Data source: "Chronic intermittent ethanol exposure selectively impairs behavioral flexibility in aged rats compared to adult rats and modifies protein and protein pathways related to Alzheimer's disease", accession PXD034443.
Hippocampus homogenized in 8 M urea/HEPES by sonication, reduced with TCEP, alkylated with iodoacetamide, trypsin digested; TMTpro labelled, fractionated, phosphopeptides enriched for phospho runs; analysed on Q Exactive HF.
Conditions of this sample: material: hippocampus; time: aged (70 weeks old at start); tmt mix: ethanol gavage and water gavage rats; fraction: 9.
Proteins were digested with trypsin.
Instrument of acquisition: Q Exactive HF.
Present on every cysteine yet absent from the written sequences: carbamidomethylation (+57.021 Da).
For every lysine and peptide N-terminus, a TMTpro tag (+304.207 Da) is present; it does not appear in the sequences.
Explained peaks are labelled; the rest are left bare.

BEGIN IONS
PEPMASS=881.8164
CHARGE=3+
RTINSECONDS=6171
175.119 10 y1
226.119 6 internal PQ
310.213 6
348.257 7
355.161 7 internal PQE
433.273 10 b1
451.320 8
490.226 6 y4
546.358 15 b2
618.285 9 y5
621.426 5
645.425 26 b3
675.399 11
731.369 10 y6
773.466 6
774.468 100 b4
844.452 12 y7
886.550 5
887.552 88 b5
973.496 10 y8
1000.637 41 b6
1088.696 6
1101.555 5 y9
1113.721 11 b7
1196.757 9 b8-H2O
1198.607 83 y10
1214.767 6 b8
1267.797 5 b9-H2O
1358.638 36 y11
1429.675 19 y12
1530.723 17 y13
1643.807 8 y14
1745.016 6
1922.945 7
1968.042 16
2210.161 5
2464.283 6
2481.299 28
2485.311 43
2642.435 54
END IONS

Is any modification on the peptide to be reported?
The answer is no.

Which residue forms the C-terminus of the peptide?
Arginine [R].

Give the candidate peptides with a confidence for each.
QLVEIILTACPQELIQAEDR
Match probability: 99%
Other possibilities: none in contention

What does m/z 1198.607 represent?
At m/z 1198.607: y10, corresponding to the last 10 residues (PQELIQAEDR), charge 1+.

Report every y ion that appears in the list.
y1, y4, y5, y6, y7, y8, y9, y10, y11, y12, y13 and y14.

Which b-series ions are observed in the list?
b1, b2, b3, b4, b5, b6, b7 and b8.